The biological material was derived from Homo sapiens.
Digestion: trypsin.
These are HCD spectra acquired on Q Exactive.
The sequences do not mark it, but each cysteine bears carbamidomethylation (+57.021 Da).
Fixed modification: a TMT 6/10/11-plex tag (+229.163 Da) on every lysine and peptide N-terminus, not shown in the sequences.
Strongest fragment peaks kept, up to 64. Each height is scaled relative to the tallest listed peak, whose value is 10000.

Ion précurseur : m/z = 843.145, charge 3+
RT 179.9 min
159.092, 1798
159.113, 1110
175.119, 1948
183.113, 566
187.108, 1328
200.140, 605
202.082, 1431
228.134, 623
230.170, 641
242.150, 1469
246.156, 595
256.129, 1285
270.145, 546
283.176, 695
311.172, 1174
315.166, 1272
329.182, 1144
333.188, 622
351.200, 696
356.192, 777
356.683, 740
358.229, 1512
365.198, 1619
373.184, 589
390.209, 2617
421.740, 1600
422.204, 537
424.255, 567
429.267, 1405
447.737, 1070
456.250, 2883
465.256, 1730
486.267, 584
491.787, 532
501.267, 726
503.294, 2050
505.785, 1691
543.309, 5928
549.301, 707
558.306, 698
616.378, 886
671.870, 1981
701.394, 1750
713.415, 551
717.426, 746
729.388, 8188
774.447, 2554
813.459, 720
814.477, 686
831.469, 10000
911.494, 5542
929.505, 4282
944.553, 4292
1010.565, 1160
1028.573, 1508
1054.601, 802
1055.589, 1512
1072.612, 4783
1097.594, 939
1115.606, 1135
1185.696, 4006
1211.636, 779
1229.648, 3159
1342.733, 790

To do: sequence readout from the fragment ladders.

The precursor at m/z 843.145, charge 3+, has a neutral mass of 2526.413 Da.

y series read C-terminus first; origin at water plus a proton (19.018):
y1 175.119: +156.101 = R
y2 246.156: +71.037 = A
y3 333.188: +87.032 = S
y4 390.209: +57.021 = G
y5 503.294: +113.085 = L/I
y6 616.378: +113.084 = L/I
y7 717.426: +101.048 = T
y8 774.447: +57.021 = G
y9 831.469: +57.022 = G
y10 944.553: +113.084 = L/I
y11 1072.612: +128.059 = Q
y12 1185.696: +113.084 = L/I
Gap between the last y ion and the whole peptide (MH+): 1341.72 = an unassigned stretch

b series | from N-terminus | start H+ (1.007):
b1 358.229: +357.222 = Q with the terminal +229.16
b2 429.267: +71.038 = A
b3 543.309: +114.042 = N
b4 729.388: +186.079 = W
b6 929.505: +200.117 = tentatively L/I + S, or T + V, order unknown
b7 1028.573: +99.068 = V
b8 1115.606: +87.033 = S
b9 1229.648: +114.042 = N
b10 1342.733: +113.085 = L/I

Reading, N- to C-terminus: QANW{200.117}VSNLLQLGGTLLGSAR (unresolved stretches are given as masses). L = Leu or Ile.

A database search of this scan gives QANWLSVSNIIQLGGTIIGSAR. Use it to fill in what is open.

LS weighs 200.116, for the gap of 200.117.
Peptide mass: 2526.412 Da (calculated).

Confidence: very strong, 99%
Fragment assignments:
159.092	Imm-W
159.113	SV-28 internal
175.119	y1
187.108	SV internal
200.140	NI-28 internal
202.082	SN internal
228.134	NI internal
230.170	cleaved tag
242.150	IQ internal
246.156	y2
315.166	SNI internal
329.182	LGGT internal
333.188	y3
356.192	QLGG internal
358.229	b1
373.184	y4-17
390.209	y4
429.267	b2
486.267	y5-17
503.294	y5
543.309	b3
616.378	y6
701.394	a4
717.426	y7
729.388	b4
774.447	y8
813.459	y9-18
831.469	y9
911.494	b6-18
929.505	b6
944.553	y10
1010.565	b7-18
1028.573	b7
1054.601	y11-18
1055.589	y11-17
1072.612	y11
1097.594	b8-18
1115.606	b8
1185.696	y12
1211.636	b9-18
1229.648	b9
1342.733	b10